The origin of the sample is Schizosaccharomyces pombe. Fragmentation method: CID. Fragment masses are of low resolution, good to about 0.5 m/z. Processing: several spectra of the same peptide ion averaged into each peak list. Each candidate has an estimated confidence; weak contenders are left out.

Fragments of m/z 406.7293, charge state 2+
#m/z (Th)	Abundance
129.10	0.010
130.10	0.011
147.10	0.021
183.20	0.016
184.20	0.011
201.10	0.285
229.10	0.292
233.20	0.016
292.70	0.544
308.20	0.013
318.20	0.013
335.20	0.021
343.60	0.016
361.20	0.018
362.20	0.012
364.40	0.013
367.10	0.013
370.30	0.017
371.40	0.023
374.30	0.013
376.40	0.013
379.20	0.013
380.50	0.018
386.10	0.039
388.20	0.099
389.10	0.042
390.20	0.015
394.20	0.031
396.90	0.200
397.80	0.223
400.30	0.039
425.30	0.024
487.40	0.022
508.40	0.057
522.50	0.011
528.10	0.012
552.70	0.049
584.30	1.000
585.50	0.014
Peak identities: y1+ (147.10); y4+ (388.20); y5+ (487.40); y6+ (584.30); y6++ (292.70); b2+ (229.10); b4+ (425.30); a2+ (201.10); precursor-H2O++ (397.80)
Proposed sequence: DLPVPGSK
Match confidence: almost certain, 99%
Next best: none in contention
Formula: C36H61N9O12 | Explained intensity: 76% | Species: Schizosaccharomyces pombe